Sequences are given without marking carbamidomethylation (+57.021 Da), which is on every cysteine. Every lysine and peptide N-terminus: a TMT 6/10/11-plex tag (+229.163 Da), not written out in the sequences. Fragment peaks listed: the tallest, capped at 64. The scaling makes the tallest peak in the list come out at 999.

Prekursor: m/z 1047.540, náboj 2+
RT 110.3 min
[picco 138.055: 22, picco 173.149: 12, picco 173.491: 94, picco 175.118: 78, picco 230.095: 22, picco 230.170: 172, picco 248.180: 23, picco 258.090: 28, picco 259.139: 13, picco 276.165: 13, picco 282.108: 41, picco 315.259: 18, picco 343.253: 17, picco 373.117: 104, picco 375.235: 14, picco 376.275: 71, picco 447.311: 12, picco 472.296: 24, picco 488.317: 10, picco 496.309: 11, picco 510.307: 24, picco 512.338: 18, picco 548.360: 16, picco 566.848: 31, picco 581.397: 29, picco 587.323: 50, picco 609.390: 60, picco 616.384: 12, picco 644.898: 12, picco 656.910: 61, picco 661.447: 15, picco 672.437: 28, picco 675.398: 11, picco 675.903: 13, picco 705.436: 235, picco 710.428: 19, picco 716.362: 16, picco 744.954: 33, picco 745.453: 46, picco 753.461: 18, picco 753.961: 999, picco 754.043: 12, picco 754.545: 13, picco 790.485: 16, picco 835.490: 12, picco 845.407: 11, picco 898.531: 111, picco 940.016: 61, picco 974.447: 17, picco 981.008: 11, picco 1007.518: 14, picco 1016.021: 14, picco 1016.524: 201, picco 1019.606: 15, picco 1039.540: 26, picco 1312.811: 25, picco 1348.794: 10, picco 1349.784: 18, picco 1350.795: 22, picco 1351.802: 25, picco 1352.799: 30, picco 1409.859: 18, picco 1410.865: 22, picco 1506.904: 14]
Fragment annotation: 376.275 y1+ +K; 447.311 y2+ +A; 548.360 y3+ +T; 661.447 y4+ +L; 790.485 y5+ +E; 343.253 b1+ +L; 472.296 b2+ +E; 315.259 a1+; 230.170 tag ion
Candidate: LEEEEEMNAELTAK - probable
PTMs: only the fixed ones | Formula: C83[13C]8H150N18[15N]2O33S | Intensity explained: 11% | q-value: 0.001 | From protein: Myosin-7 (LOC100736765, A0A8D1U0A1) | Residues: 906-919

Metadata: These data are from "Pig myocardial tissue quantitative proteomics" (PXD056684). organism=Sus scrofa domesticus. Recorded for this sample: strain: Large White; material: myocardial tissue. Peptides were generated by digestion with trypsin. Fragmentation: HCD; instrument: Orbitrap Fusion.